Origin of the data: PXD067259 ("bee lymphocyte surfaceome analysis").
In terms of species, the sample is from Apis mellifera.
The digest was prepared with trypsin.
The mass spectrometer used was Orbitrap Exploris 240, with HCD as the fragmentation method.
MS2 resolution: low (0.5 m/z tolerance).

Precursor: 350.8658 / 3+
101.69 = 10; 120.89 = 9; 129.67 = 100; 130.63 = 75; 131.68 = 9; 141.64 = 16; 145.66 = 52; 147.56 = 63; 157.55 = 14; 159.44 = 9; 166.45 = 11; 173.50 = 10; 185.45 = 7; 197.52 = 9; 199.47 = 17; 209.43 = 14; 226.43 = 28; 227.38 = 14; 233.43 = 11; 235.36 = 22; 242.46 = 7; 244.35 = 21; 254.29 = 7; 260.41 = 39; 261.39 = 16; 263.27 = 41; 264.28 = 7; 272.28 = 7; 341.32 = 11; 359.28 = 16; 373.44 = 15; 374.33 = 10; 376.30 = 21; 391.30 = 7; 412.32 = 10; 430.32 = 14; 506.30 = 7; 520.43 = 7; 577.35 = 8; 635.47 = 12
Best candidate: TADKDFLLK - 99%
PTMs: none
Molecular formula: C48H79N11O15
Explained intensity: 18%
Source protein: Hexamerin 70a (Hex70a, A0A8U0WQF3)
Organism: Apis mellifera
Peaks accounted for:
101.69 = 10 unassigned; 120.89 = 9 unassigned; 129.67 = 100 unassigned; 130.63 = 75 unassigned; 131.68 = 9 unassigned; 141.64 = 16 unassigned; 145.66 = 52 unassigned; 147.56 = 63 y1; 157.55 = 14 unassigned; 159.44 = 9 unassigned; 166.45 = 11 unassigned; 173.50 = 10 unassigned; 185.45 = 7 unassigned; 197.52 = 9 unassigned; 199.47 = 17 unassigned; 209.43 = 14 unassigned; 226.43 = 28 unassigned; 227.38 = 14 unassigned; 233.43 = 11 unassigned; 235.36 = 22 unassigned; 242.46 = 7 y2-18; 244.35 = 21 unassigned; 254.29 = 7 unassigned; 260.41 = 39 y2; 261.39 = 16 unassigned; 263.27 = 41 unassigned; 264.28 = 7 unassigned; 272.28 = 7 unassigned; 341.32 = 11 unassigned; 359.28 = 16 unassigned; 373.44 = 15 y3; 374.33 = 10 unassigned; 376.30 = 21 unassigned; 391.30 = 7 unassigned; 412.32 = 10 unassigned; 430.32 = 14 unassigned; 506.30 = 7 unassigned; 520.43 = 7 y4; 577.35 = 8 unassigned; 635.47 = 12 y5